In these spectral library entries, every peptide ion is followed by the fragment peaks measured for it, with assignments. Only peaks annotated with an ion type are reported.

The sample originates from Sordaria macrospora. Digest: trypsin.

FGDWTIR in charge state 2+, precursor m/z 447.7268
86.097 16 L/I immonium
120.081 100 F immonium
159.091 5 W immonium
175.119 6 y1
177.102 10 a2
205.097 11 b2
271.176 1 y2-NH3
288.203 2 y2
320.124 4 b3
372.224 1 y3-NH3
389.250 8 y3
575.330 17 y4
690.359 12 y5
747.382 20 y6
Conf.: 0.99

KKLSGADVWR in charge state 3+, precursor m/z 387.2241
84.081 46 K-NH3 immonium
86.097 13 L/I immonium
88.039 3 D immonium
101.071 4 int. GA-CO
129.066 5 int. GA
129.102 12 b2²⁺
145.060 3 int. SG
158.093 4 y1-NH3
175.119 20 y1
187.108 15 int. DV-CO
215.102 3 int. DV
240.172 4 b2-NH3
342.190 8 b7-NH3²⁺
344.172 12 y2-NH3
353.253 4 b3-NH3
361.198 100 y2
370.281 2 b3
460.267 54 y3
497.302 3 b5-NH3
514.332 3 b5
557.280 5 y4-H2O
568.344 4 b6-NH3
575.293 64 y4
585.369 3 b6
683.370 12 b7-NH3
700.400 10 b7
703.350 6 y6
790.388 6 y7
Conf.: 0.99

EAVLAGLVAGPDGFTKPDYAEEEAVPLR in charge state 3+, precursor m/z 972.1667
201.087 19 b2
242.150 5 int. LAG
282.146 5 b3-H2O
300.155 22 b3
341.218 5 int. VLAG
385.255 21 y3
395.228 5 b4-H2O
413.240 5 b4
523.288 10 b6-H2O
541.299 12 b6
555.367 7 y5
636.374 5 b7-H2O
646.312 5 y11²⁺
654.383 12 b7
684.408 5 y6
753.452 7 b8
813.444 5 y7
942.496 5 y8
1013.523 5 y9
1131.075 6 y21²⁺
1176.591 19 y10
1216.129 8 y23²⁺
1251.647 5 y24²⁺
1388.672 100 y12
1516.757 7 y13
1617.817 15 y14
1821.895 12 y16
2091.004 56 y19
2162.044 48 y20
Conf.: 0.99

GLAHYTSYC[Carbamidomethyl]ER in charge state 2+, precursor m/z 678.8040
110.072 34 H immonium
143.118 7 a2
158.093 1 y1-NH3
171.113 8 b2
175.119 7 y1
181.109 6 int. AH-CO
209.103 13 int. AH
273.135 8 int. HY-CO
301.129 10 int. HY
351.214 16 a4
372.169 4 int. AHY
379.209 15 b4
447.163 2 y3-NH3
464.190 1 y3
514.275 7 a5
542.272 8 b5
549.227 5 y8-H2O²⁺
558.232 24 y8²⁺
593.746 7 y9²⁺
610.229 1 y4-NH3
627.256 2 y4
643.317 2 b6
669.797 4 precursor-H2O²⁺
714.287 14 y5
797.324 4 y6-H2O
798.306 1 y6-NH3
815.333 61 y6
960.385 7 y7-H2O
978.397 100 y7
1115.454 12 y8
1186.480 5 y9
Conf.: 0.99

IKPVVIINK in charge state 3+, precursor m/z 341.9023
72.079 39 V immonium
84.081 20 K-NH3 immonium
86.097 100 L/I immonium
129.102 34 y1-H2O
130.086 5 y1-NH3
147.113 18 y1
169.134 18 int. PV-CO
197.128 19 int. PV
199.181 10 int. II-CO
227.175 8 int. II
228.134 6 int. IN
243.144 3 y2-H2O
244.129 13 y2-NH3
261.155 56 y2
296.198 19 int. PVV
325.223 8 int. KPV
374.239 42 y3
409.277 3 int. PVVI
421.280 11 b4-NH3
424.291 10 int. KPVV
438.306 5 b4
487.323 40 y4
520.349 8 b5-NH3
537.378 4 b5
Conf.: 0.99